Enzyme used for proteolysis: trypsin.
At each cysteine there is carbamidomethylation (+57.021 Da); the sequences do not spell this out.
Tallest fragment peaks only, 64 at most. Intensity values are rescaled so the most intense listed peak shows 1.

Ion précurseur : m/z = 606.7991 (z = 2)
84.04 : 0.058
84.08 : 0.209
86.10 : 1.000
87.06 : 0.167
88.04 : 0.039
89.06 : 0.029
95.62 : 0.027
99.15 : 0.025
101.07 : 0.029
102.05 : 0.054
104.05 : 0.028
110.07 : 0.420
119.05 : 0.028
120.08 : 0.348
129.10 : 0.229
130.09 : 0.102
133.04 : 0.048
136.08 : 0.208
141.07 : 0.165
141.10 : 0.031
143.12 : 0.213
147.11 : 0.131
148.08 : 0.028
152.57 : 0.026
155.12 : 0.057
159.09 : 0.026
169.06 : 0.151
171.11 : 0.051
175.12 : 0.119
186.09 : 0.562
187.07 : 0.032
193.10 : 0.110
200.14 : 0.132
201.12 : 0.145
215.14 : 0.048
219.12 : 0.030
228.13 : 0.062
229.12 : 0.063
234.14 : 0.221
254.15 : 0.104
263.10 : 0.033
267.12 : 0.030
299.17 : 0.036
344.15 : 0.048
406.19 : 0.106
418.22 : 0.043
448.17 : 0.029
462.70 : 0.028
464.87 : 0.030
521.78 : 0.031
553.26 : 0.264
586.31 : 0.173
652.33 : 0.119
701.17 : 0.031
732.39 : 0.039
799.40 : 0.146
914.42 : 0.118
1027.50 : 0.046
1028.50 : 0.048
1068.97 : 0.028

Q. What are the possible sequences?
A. ANLDFVFGDSK (very strong, 99%)

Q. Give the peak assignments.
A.
  84.08 immonium K-NH3
  86.10 immonium L/I
  87.06 immonium N
  88.04 immonium D
  120.08 immonium F
  129.10 y1-H2O
  130.09 y1-NH3
  147.11 y1
  169.06 b2-NH3
  186.09 b2
  200.14 internal NL-CO
  201.12 internal LD-CO
  228.13 internal NL
  229.12 internal LD
  234.14 y2
  263.10 internal DF
  299.17 b3
  406.19 y4
  553.26 y5
  652.33 y6
  799.40 y7
  914.42 y8
  1027.50 y9
  1028.50 y9+i

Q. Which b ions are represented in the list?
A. b2 and b3.